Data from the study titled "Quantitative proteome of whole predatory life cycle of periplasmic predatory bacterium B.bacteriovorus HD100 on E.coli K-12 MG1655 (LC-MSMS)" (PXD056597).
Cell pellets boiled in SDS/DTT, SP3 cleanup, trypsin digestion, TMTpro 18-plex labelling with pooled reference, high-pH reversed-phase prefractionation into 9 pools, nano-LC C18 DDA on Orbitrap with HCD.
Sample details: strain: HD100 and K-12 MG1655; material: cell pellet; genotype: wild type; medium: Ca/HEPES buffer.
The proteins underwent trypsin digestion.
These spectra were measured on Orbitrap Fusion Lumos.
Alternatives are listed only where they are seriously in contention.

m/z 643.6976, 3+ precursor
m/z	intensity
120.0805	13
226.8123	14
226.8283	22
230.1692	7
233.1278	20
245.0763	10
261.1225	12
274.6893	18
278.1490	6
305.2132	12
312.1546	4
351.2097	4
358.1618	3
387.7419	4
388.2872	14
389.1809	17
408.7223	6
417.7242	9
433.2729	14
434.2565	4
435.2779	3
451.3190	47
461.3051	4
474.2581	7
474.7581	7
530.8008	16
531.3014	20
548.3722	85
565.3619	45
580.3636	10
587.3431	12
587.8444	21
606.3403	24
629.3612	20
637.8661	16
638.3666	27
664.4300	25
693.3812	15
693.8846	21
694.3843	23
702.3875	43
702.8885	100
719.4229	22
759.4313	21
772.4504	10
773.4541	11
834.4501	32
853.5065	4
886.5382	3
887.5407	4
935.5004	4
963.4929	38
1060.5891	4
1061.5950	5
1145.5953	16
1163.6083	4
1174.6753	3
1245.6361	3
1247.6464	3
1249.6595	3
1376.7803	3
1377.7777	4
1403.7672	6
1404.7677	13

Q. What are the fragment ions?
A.
451.32: y1
548.37: y2
274.69: y2²⁺
853.51: y5
434.26: b1
606.34: b3
719.42: b4
834.45: b5
963.49: b6
1163.61: b8
1145.60: b8-H2O
935.50: a6
358.16: IDE internal
120.08: imm. F
305.21: tag ion

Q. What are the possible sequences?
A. [TMTpro]-EATIDELSFAPK[TMTpro] - near certain, 99%

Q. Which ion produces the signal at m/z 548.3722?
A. What appears at m/z 548.3722 is y2, namely the last 2 residues (PK), charge 1+.

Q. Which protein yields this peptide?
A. Uncharacterized protein (Bd3707, Q6MH51), residues 201 to 212.